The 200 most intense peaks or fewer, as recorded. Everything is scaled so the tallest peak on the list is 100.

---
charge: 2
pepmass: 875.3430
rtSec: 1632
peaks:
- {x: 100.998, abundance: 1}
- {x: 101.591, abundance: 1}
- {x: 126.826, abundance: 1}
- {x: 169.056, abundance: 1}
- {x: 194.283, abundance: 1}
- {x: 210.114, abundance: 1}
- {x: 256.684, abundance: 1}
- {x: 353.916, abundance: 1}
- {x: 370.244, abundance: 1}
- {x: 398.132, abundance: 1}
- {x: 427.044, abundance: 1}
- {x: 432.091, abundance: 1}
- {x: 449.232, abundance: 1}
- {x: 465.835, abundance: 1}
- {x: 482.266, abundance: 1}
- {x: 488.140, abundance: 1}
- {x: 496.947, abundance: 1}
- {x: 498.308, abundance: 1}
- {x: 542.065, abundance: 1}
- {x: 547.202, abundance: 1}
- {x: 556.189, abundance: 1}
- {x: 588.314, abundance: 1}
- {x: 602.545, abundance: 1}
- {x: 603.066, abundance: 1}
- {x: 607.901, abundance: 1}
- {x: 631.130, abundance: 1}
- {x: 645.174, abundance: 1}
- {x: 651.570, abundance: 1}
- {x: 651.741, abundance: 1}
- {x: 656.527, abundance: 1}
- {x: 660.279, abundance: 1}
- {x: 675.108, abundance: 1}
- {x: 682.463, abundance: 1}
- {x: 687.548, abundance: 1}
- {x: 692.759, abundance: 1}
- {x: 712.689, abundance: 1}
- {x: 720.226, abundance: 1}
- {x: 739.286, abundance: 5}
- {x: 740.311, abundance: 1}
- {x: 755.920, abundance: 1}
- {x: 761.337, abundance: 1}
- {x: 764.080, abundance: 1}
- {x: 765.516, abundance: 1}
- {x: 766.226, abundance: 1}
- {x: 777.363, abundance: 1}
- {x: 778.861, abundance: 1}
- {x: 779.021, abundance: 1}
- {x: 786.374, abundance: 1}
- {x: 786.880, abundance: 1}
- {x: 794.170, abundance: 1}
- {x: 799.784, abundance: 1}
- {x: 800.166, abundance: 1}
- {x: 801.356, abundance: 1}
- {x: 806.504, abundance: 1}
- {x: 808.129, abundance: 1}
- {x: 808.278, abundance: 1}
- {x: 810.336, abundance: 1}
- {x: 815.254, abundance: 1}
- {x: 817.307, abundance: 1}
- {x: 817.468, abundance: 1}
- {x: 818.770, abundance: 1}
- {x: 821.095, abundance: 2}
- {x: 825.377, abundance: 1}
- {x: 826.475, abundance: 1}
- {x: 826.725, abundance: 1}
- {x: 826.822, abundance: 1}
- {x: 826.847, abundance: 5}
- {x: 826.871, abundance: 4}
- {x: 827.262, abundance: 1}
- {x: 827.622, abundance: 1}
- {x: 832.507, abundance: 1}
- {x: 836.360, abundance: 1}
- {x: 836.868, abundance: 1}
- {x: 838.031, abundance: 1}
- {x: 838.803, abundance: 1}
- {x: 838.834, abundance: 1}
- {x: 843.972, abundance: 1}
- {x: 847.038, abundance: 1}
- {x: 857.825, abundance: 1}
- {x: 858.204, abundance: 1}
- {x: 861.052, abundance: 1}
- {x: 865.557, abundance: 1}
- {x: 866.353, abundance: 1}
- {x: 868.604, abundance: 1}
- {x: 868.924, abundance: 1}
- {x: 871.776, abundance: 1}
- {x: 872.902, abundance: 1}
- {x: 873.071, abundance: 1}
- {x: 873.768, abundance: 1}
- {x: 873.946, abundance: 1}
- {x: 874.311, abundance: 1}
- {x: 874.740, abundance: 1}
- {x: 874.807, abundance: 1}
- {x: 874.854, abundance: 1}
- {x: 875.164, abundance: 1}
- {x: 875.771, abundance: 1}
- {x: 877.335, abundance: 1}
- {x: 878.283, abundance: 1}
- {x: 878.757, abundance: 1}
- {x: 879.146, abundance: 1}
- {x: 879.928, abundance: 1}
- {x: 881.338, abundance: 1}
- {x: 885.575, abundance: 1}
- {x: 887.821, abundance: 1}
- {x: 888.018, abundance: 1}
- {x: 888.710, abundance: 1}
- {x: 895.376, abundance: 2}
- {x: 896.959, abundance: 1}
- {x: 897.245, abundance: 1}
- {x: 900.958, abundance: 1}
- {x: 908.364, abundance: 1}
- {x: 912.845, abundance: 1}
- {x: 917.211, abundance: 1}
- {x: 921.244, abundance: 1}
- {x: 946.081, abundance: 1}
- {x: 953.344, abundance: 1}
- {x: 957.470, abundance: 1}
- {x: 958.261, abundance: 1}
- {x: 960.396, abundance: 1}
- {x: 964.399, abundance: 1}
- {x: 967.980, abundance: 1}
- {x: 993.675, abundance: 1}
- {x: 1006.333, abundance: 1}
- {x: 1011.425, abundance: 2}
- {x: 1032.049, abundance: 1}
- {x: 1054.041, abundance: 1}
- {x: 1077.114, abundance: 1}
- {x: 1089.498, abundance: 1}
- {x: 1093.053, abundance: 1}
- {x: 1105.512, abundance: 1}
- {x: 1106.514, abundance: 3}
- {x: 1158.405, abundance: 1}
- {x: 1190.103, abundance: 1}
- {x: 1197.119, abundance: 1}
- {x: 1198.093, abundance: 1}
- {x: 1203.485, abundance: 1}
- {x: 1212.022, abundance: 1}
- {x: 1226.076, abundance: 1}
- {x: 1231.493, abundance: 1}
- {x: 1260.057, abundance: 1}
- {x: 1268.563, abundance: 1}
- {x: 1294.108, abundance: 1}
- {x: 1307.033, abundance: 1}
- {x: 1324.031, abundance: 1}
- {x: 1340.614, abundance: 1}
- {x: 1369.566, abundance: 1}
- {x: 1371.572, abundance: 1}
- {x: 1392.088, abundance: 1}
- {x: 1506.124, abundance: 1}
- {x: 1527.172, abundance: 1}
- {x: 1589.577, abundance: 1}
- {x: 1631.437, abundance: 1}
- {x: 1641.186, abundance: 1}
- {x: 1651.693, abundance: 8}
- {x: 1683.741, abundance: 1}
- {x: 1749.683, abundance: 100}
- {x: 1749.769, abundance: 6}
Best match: GRS[Phospho]PS[Phospho]PIGVGSEMC[Carbamidomethyl]R
Estimated confidence: 60%
Fragment assignments: b5-H3PO4 = 547.202; b5 = 645.174; y6 = 739.286; prec-H2O^2 = 866.353; y8 = 895.376; b9 = 1011.425; y10 = 1105.512; y12 = 1369.566; prec = 1749.683

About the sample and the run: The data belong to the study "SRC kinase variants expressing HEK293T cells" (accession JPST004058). The origin of the sample is Homo sapiens. The sample: strain: HEK293T; material: cell lysate; extract: TiO2 phosphopeptide enrichment. Proteins were digested with trypsin.